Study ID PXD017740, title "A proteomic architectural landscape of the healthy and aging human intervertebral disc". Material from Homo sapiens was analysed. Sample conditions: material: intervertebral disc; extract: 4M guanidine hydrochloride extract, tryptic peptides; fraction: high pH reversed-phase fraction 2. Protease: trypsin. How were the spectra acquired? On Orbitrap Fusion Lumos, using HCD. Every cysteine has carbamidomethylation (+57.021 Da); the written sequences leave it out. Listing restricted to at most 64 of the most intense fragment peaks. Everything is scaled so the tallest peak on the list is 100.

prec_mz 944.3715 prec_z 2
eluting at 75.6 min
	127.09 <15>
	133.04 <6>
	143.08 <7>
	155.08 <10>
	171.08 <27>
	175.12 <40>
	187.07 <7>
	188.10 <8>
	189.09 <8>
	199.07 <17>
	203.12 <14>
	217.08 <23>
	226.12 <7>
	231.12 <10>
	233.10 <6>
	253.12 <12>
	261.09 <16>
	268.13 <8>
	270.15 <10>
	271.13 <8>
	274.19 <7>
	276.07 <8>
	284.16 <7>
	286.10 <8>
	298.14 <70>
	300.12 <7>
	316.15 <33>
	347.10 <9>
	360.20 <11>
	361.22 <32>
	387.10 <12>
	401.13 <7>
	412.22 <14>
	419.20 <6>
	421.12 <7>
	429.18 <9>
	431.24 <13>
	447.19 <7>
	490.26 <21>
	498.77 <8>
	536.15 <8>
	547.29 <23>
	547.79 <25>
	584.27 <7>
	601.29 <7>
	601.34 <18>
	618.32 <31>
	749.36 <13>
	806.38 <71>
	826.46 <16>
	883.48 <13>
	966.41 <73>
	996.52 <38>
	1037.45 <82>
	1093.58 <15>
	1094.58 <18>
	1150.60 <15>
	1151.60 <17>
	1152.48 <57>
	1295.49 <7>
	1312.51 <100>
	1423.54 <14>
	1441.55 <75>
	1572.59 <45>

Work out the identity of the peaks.
133.04 = immonium C(cam); 175.12 = y1+; 187.07 = internal-DA; 189.09 = a2+; 199.07 = b2-H2O+; 203.12 = internal-VM-CO; 217.08 = b2+; 231.12 = internal-VM; 233.10 = internal-ME-CO; 261.09 = internal-ME; 274.19 = y2+; 276.07 = internal-CD; 298.14 = b3-H2O+; 316.15 = b3+; 347.10 = internal-CDA; 361.22 = y3+; 419.20 = a4+; 421.12 = internal-MEC; 429.18 = b4-H2O+; 447.19 = b4+; 490.26 = y4+; 536.15 = internal-MECD; 601.29 = y5-NH3+; 618.32 = y5+; 749.36 = y6+; 806.38 = y7+; 966.41 = y8+; 1037.45 = y9+; 1152.48 = y10+; 1295.49 = y11-NH3+; 1312.51 = y11+; 1423.54 = y12-H2O+; 1441.55 = y12+; 1572.59 = y13+

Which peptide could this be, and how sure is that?
N[Deamidated]TVMECDACGMQQ[Deamidated]SVR (almost certain)

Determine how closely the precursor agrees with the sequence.
Theory gives m/z 944.3706; the error is then +0.9 ppm.

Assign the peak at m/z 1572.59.
m/z 1572.59, ion y13+, the last 13 residues (MECDACGMQQSVR), charge 1+.